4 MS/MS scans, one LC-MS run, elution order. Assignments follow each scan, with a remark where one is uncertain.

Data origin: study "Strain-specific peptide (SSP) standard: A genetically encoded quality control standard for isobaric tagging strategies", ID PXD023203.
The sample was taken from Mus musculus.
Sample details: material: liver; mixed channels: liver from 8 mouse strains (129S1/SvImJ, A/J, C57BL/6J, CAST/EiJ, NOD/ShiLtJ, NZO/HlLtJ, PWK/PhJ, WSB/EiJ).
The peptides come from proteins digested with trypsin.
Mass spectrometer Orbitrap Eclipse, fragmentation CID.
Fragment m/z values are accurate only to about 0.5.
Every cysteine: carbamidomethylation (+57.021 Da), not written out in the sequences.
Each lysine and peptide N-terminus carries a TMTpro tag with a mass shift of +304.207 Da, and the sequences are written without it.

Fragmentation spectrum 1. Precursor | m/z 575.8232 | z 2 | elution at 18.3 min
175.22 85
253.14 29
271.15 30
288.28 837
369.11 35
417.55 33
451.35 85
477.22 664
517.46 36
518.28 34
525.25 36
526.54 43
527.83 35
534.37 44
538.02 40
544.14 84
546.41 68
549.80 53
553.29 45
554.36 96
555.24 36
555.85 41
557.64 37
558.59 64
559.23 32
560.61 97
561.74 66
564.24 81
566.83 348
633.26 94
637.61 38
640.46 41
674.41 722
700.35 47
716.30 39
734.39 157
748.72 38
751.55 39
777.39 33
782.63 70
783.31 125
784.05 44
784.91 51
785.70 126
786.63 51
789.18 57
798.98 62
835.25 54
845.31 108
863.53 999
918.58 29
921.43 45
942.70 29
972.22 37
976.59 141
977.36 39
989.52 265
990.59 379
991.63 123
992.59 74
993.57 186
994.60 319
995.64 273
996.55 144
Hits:
1. GDGVTEIR, probability 0.90
Taxon: Mus musculus | Order not shown by the fragments: G1-D2
What each peak is: 175.22 is y(1), 271.15 is y(2)-NH3, 288.28 is y(2), 477.22 is b(2), 534.37 is b(3), 566.83 is precursor-H2O++, 633.26 is b(4), 674.41 is y(6), 716.30 is b(5)-H2O, 734.39 is b(5), 845.31 is b(6)-H2O, 863.53 is b(6), 976.59 is b(7)

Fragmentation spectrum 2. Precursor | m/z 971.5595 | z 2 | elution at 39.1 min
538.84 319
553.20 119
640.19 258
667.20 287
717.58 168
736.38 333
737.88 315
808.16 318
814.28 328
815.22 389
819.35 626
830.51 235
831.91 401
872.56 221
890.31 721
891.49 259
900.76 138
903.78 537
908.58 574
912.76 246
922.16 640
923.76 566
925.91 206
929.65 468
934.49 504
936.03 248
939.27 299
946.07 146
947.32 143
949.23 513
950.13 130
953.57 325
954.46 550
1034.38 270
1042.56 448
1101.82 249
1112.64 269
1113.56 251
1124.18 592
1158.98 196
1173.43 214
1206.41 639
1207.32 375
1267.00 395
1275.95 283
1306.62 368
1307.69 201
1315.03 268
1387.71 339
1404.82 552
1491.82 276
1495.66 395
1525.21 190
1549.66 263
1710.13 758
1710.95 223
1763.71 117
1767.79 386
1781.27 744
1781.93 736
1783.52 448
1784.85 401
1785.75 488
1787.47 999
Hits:
1. KYPDYESK, probability 0.75
What each peak is: 667.20 is y(3), 830.51 is y(4), 872.56 is a(2), 900.76 is b(2), 1042.56 is y(6), 1112.64 is b(4), 1275.95 is b(5), 1404.82 is b(6), 1491.82 is b(7)

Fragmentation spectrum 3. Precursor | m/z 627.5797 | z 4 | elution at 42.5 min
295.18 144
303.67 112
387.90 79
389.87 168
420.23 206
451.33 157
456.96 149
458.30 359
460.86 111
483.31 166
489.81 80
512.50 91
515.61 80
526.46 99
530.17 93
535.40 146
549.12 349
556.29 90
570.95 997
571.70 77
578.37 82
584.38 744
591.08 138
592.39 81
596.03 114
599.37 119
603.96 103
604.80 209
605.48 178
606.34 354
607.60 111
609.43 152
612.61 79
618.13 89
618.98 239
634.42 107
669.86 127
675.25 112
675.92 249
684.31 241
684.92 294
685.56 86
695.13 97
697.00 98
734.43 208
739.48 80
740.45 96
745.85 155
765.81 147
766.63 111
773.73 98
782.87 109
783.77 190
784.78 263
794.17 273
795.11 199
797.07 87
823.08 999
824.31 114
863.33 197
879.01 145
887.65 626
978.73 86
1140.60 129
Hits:
1. DWQEGGYTVHDKPNPR, probability 0.99
Taxon: Mus musculus | Order not shown by the fragments: G5-Y7, T8-V9, P13-R16
What each peak is: 420.23 is b(1), 458.30 is y(5)++, 483.31 is y(4), 549.12 is y(12)+++, 570.95 is b(7)++, 578.37 is a(2), 584.38 is y(7)++, 606.34 is b(2), 684.31 is y(9)++, 734.43 is b(3), 739.48 is b(10)++, 797.07 is b(11)++, 823.08 is y(12)++, 887.65 is y(13)++, 1140.60 is b(7)

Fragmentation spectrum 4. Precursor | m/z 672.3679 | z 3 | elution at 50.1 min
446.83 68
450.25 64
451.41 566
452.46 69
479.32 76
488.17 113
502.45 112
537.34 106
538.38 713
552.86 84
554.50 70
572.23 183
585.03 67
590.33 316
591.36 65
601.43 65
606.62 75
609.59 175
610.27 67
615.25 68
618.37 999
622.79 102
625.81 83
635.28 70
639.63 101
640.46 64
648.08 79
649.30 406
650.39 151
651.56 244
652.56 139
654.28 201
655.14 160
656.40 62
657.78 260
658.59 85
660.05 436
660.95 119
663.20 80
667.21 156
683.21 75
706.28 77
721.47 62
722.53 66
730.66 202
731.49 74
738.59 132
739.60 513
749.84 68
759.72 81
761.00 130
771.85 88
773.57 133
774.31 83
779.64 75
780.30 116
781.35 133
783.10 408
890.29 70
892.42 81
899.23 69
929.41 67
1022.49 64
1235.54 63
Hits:
1. DAVSNTTNQLESK, probability 0.95
Taxon: Mus musculus | Order not shown by the fragments: D1-V3, S4-T6
What each peak is: 446.83 is b(6)++, 451.41 is y(1), 452.46 is y(1) isotope, 538.38 is y(2), 554.50 is b(8)++, 572.23 is b(3)-H2O, 590.33 is b(3), 591.36 is b(3) isotope, 618.37 is b(9)++, 649.30 is y(3)-H2O or a(4), 667.21 is y(3), 739.60 is b(11)++, 780.30 is y(4), 783.10 is b(12)++, 892.42 is b(6), 1022.49 is y(6), 1235.54 is b(9)